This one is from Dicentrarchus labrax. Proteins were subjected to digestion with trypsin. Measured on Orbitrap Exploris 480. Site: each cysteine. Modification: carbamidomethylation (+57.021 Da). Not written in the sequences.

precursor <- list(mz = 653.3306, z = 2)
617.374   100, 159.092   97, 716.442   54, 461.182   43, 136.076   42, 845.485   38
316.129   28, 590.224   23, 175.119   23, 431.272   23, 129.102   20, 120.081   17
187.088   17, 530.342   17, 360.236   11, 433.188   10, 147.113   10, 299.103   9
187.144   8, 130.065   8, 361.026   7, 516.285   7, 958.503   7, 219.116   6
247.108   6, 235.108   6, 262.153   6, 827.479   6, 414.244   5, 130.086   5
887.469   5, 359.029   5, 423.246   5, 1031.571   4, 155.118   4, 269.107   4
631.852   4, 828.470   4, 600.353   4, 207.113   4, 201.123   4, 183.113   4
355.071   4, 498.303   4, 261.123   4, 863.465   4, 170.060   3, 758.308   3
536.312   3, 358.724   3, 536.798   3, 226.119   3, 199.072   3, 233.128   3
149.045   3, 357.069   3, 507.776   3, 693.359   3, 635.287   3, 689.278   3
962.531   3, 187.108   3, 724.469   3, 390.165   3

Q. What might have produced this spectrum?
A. {"(-17.03)-QYWEVSVAGKR": "99%"}

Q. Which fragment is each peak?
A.
175.119 → y1
360.236 → y3
431.272 → y4
530.342 → y5
617.374 → y6
716.442 → y7
358.724 → y7^2+
845.485 → y8
423.246 → y8^2+
1031.571 → y9
516.285 → y9^2+
461.182 → b3
590.224 → b4
414.244 → y4-17
600.353 → y6-17
827.479 → y8-18
507.776 → y9-17^2+
758.308 → b6-18
247.108 → a2
433.188 → a3
187.108 → internal-VS
316.129 → internal-WE
136.076 → imm. Y
159.092 → imm. W

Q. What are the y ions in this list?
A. y1, y3, y4, y5, y6, y7, y8 and y9.

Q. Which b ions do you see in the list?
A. b3 and b4.